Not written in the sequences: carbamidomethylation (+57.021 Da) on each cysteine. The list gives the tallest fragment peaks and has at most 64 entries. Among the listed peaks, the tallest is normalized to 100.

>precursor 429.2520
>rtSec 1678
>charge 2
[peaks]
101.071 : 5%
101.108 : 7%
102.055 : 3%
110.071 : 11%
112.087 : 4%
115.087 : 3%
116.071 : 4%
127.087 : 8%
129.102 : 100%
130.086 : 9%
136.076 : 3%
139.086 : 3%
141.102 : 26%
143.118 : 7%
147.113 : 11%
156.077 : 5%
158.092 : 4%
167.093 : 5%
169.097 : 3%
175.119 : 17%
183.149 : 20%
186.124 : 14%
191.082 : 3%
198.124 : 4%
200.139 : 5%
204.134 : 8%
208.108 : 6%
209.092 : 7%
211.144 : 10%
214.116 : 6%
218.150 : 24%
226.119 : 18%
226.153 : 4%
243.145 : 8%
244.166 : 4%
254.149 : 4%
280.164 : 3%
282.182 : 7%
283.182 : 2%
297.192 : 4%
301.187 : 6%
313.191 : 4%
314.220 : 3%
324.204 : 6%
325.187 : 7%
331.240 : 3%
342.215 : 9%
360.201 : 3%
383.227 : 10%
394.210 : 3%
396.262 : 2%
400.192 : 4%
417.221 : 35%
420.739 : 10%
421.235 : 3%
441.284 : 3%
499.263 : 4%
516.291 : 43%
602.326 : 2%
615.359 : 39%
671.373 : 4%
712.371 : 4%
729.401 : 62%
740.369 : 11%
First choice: KNVVGGQR (very high)
PTMs: none; Chemical formula: C35H64N14O11; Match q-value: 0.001; Source protein: 14-3-3 protein sigma (SFN, P31947); Residues: 49-56; Specificity: one end was not made by the enzyme
Ion assignments:
| m/z | ion |
|---|---|
| 175.119 | y1 |
| 360.201 | y3 |
| 417.221 | y4 |
| 516.291 | y5 |
| 615.359 | y6 |
| 729.401 | y7 |
| 243.145 | b2 |
| 342.215 | b3 |
| 441.284 | b4 |
| 158.092 | y1-17 |
| 400.192 | y4-17 |
| 499.263 | y5-17 |
| 712.371 | y7-17 |
| 226.119 | b2-17 |
| 324.204 | b3-18 |
| 325.187 | b3-17 |
| 101.108 | a1 |
| 314.220 | a3 |
| 420.739 | p-17^2+ |
| 101.071 | imm Q |
| 112.087 | imm R-17 |

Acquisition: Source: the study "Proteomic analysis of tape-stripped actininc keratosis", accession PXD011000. organism=Homo sapiens. Conditions of this sample: material: skin stratum corneum (tape strip); clinical group: actinic keratosis lesion. The proteins underwent trypsin digestion. Acquisition details: instrument Q Exactive, fragmentation HCD.